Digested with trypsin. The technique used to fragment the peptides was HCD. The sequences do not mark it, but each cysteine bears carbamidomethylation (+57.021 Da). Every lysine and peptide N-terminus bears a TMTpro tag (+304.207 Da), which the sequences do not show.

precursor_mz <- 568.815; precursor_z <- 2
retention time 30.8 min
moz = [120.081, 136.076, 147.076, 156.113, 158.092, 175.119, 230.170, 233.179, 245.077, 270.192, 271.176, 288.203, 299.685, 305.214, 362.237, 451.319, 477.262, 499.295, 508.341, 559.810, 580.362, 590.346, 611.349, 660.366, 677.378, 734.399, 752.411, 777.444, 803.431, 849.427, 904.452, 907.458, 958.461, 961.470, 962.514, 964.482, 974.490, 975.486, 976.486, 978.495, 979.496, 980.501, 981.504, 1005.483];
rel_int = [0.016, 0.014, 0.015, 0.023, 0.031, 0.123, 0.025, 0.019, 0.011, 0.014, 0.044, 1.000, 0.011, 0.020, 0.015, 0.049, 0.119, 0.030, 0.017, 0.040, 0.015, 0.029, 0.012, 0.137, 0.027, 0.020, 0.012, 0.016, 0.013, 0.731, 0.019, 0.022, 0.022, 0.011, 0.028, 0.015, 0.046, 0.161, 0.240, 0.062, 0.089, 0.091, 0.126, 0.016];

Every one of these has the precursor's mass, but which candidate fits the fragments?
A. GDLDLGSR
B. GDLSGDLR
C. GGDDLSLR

Chosen: B (GDLSGDLR). b and y ions matched to peaks: 6 for A, 10 for B and 5 for C.

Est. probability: 0.99
Fragment annotation:
m/z 158.09: y1-NH3
m/z 175.12: y1
m/z 270.19: y2-H2O
m/z 271.18: y2-NH3
m/z 288.20: y2
m/z 305.21: intact tag
m/z 362.24: b1
m/z 477.26: b2
m/z 559.81: precursor-H2O^2
m/z 590.35: b3
m/z 660.37: y6
m/z 677.38: b4
m/z 734.40: b5
m/z 849.43: b6
m/z 962.51: b7